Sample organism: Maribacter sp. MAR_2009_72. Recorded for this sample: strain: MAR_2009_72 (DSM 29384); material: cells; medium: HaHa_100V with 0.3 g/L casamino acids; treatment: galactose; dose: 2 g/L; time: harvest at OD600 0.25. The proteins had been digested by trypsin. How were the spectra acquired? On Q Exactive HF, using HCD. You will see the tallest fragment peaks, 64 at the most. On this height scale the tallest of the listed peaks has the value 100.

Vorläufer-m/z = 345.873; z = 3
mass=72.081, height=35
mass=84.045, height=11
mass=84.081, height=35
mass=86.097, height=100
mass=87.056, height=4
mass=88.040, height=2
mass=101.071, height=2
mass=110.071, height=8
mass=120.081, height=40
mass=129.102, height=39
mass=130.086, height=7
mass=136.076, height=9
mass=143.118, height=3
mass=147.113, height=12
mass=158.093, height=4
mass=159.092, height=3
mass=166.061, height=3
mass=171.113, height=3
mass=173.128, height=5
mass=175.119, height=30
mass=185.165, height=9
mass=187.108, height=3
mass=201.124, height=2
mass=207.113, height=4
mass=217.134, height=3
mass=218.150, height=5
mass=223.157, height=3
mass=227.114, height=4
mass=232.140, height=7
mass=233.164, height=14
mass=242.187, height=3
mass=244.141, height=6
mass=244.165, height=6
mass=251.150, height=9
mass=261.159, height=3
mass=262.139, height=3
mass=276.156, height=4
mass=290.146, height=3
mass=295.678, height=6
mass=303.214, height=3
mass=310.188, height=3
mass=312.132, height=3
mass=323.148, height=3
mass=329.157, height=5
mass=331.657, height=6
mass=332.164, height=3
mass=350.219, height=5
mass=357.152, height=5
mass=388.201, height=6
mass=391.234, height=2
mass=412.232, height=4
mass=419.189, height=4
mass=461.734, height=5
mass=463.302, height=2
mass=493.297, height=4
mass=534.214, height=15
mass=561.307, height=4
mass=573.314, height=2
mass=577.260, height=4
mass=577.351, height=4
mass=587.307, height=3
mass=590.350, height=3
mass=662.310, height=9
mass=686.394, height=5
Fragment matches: [(175.119, "y1 +R"), (232.140, "y2 +G"), (573.314, "y5 +NIN"), (686.394, "y6 +L"), (412.232, "y7^2 +H"), (350.219, "b3 +VLH"), (463.302, "b4 +L"), (577.351, "b5 +N"), (158.093, "y1-NH3"), (329.157, "y3-NH3"), (185.165, "a2"), (72.081, "imm V"), (86.097, "imm L/I"), (87.056, "imm N"), (110.071, "imm H")]
Candidates:
1) VLHLNINGR 0.99
Calculated monoisotopic mass: 1034.5985 Da; Matched intensity: 40%; Bond coverage: 6 of 8; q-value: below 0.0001; Precursor neutral mass: 1034.597 Da; Order taken from the database: V1-L2, I6-N7